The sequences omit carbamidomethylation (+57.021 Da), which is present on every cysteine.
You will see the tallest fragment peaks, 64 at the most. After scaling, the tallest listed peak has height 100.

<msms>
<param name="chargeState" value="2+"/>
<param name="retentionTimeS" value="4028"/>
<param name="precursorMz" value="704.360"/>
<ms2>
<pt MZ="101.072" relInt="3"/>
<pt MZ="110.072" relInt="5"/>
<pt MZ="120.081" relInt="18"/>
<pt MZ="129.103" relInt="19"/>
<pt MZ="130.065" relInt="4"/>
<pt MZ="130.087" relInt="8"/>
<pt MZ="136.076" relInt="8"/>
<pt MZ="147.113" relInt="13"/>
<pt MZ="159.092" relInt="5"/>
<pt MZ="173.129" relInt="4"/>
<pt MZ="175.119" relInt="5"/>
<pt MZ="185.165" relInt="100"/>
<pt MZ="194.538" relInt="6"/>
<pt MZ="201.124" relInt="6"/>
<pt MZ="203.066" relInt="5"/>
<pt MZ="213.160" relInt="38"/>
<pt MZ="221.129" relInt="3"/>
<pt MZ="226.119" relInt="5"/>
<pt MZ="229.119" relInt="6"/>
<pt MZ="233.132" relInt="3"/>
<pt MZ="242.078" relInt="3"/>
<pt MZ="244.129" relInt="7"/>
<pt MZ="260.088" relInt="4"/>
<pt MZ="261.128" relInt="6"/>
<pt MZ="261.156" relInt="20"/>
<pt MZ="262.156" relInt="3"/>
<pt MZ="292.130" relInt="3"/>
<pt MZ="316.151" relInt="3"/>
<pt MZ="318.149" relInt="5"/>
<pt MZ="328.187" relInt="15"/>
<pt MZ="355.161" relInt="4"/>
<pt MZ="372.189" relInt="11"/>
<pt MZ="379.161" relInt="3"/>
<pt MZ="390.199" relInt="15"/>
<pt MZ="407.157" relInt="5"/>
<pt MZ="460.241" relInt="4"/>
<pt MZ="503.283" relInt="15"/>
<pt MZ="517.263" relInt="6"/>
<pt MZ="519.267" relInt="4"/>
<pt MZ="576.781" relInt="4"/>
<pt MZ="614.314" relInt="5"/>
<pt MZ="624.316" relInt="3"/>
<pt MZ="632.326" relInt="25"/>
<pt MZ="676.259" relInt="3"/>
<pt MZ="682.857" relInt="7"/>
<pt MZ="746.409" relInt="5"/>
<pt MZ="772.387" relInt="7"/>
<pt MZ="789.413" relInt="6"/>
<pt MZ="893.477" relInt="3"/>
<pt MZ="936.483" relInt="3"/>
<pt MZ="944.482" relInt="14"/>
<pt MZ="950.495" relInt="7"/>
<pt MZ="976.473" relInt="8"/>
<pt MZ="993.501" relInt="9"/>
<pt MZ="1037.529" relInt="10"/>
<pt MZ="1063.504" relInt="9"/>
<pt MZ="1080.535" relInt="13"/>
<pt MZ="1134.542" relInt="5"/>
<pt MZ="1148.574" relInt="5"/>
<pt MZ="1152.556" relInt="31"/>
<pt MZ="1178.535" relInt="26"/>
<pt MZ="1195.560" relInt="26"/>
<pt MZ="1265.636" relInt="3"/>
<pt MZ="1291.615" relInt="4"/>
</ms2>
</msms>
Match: VLDSGFR(+0.98)EIENK
Assignment confidence: 99%
Also possible: none
Modifications: citrullination on R7
Molecular formula: C61H98N16O22
Calculated mass: 1406.7042 Da
Backbone bonds with an ion: 10 of 11
Protein match: Polymeric immunoglobulin receptor (PIGR, P01833)
Protein positions: 586-597
Species: Homo sapiens
Neutral mass: 1406.705 Da
Matched peaks: 120.081 (Imm-F), 129.103 (y1-H2O), 130.087 (y1-NH3), 147.113 (y1), 185.165 (a2), 201.124 (int(LD-CO)), 203.066 (int(DS)), 213.160 (b2), 229.119 (int(LD)), 242.078 (int(DSG-H2O)), 244.129 (y2-NH3), 260.088 (int(DSG)), 261.156 (y2), 292.130 (int(SGF)), 316.151 (int(LDS)), 328.187 (b3), 372.189 (y3-H2O), 390.199 (y3), 407.157 (int(DSGF)), 503.283 (y4), 614.314 (y5-H2O), 632.326 (y5), 772.387 (y6-NH3), 789.413 (y6), 936.483 (y7), 976.473 (y8-NH3), 993.501 (y8), 1063.504 (y9-NH3), 1080.535 (y9), 1178.535 (y10-NH3), 1195.560 (y10), 1291.615 (y11-NH3)

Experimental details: Sample source (organism): Homo sapiens. Conditions of this sample: material: saliva; clinical group: healthy; fraction: 2. Proteins were cut into peptides with trypsin. For these spectra the fragmentation method was HCD.